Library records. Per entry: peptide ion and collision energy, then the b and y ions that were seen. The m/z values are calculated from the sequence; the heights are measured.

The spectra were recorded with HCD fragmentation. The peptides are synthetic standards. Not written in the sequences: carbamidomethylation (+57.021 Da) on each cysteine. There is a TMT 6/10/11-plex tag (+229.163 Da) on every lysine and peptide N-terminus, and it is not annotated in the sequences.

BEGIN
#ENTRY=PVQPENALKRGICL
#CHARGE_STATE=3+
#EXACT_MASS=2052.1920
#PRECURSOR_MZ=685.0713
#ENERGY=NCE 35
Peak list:
292.133 | 255 y2; 426.291 | 470 b2; 554.350 | 999 b3; 580.363 | 59 y8²⁺; 618.339 | 59 y5; 637.384 | 588 y9²⁺; 718.437 | 215 b9²⁺; 750.432 | 705 y11²⁺; 780.445 | 313 b5; 814.461 | 255 y12²⁺;
863.995 | 176 y13²⁺; 894.488 | 118 b6; 965.525 | 78 b7; 975.597 | 39 y6; 1078.609 | 39 b8; 1088.681 | 39 y7; 1499.857 | 215 y11
END

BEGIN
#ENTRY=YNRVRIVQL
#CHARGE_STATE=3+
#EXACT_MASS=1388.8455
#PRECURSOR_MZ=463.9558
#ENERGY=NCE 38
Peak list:
132.102 | 818 y1; 260.160 | 91 y2; 332.192 | 636 b3²⁺; 381.727 | 182 b4²⁺; 393.234 | 272 b1; 459.777 | 636 b5²⁺; 516.319 | 182 b6²⁺; 565.853 | 999 b7²⁺; 629.883 | 182 b8²⁺; 727.482 | 272 y6
END

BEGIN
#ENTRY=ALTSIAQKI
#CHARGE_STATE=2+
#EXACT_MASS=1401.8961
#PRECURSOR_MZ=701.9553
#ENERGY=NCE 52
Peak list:
301.207 | 999 b1; 414.291 | 380 b2; 489.360 | 90 y2; 515.339 | 310 b3; 602.371 | 290 b4; 617.418 | 30 y3; 688.456 | 60 y4; 715.455 | 50 b5; 786.492 | 40 b6
END

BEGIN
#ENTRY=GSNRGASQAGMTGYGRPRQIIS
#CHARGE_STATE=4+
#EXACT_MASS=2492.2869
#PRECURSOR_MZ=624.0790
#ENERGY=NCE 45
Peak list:
106.050 | 60 y1; 219.134 | 70 y2; 287.192 | 100 b1; 308.692 | 80 y5²⁺; 322.688 | 140 b4²⁺; 351.198 | 30 b5²⁺; 374.224 | 140 b2; 386.717 | 40 b6²⁺; 430.233 | 120 b7²⁺; 460.277 | 50 y4;
463.780 | 10 y8²⁺; 488.267 | 150 b3; 494.262 | 430 b8²⁺; 529.781 | 200 b9²⁺; 545.312 | 20 y9²⁺; 558.291 | 999 b10²⁺; 573.823 | 30 y10²⁺; 594.295 | 60 b16³⁺; 617.316 | 10 y18³⁺; 623.812 | 270 b11²⁺;
626.646 | 20 b17³⁺; 674.335 | 100 b12²⁺; 678.680 | 120 b18³⁺; 689.867 | 20 y12²⁺; 702.846 | 190 b13²⁺; 707.364 | 60 y20³⁺; 713.430 | 220 y6; 718.377 | 90 y13²⁺; 721.366 | 20 b19³⁺; 736.375 | 30 y21³⁺;
753.896 | 90 y14²⁺; 784.378 | 30 b14²⁺; 812.889 | 40 b15²⁺; 817.925 | 30 y15²⁺; 859.458 | 30 b7; 861.441 | 40 y16²⁺; 925.471 | 40 y18²⁺; 939.466 | 30 b17²⁺; 1115.575 | 40 b10
END

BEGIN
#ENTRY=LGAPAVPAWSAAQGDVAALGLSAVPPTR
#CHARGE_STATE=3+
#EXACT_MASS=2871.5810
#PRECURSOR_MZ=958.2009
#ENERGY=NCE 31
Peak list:
175.119 | 20 y1; 343.254 | 20 b1; 373.219 | 10 y3; 470.272 | 899 y4; 471.313 | 60 b3; 569.341 | 60 y5; 639.403 | 110 b5; 640.378 | 80 y6; 727.410 | 130 y7; 738.471 | 999 b6;
840.494 | 70 y8; 847.465 | 10 y18²⁺; 897.515 | 340 y9; 906.561 | 210 b8; 1010.599 | 140 y10; 1081.636 | 180 y11; 1092.640 | 170 b9; 1152.674 | 200 y12; 1179.672 | 80 b10; 1250.709 | 110 b11;
1251.742 | 90 y13; 1321.747 | 130 b12; 1366.769 | 60 y14; 1423.790 | 160 y15; 1449.805 | 50 b13; 1506.827 | 10 b14; 1551.849 | 60 y16; 1621.854 | 20 b15; 1622.886 | 50 y17; 1693.923 | 10 y18;
1720.922 | 20 b16; 1791.959 | 10 b17; 1862.996 | 10 b18
END

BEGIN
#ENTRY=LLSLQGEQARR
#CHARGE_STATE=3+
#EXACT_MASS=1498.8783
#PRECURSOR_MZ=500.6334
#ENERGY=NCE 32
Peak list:
175.119 | 573 y1; 201.632 | 33 y3²⁺; 265.662 | 491 y4²⁺; 330.183 | 49 y5²⁺; 331.220 | 16 y2; 343.254 | 180 b1; 358.694 | 131 y6²⁺; 402.257 | 65 y3; 422.723 | 98 y7²⁺; 456.338 | 246 b2;
479.265 | 49 y8²⁺; 522.781 | 131 y9²⁺; 530.316 | 115 y4; 543.370 | 999 b3; 579.323 | 344 y10²⁺; 656.454 | 540 b4; 659.358 | 33 y5; 663.391 | 639 b10²⁺; 716.380 | 164 y6; 784.513 | 131 b5;
841.534 | 98 b6; 844.438 | 33 y7; 970.577 | 147 b7; 1169.673 | 16 b9
END

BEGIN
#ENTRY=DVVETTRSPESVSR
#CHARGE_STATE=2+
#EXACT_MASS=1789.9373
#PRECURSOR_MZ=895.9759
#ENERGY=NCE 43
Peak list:
175.119 | 519 y1; 262.151 | 110 y2; 345.197 | 999 b1; 361.219 | 40 y3; 444.266 | 500 b2; 448.251 | 430 y4; 515.790 | 60 b7²⁺; 543.334 | 380 b3; 560.291 | 110 y10²⁺; 672.377 | 410 b4;
674.347 | 300 y6; 715.870 | 50 b11²⁺; 723.881 | 380 y13²⁺; 761.379 | 240 y7; 773.424 | 180 b5; 874.472 | 140 b6
END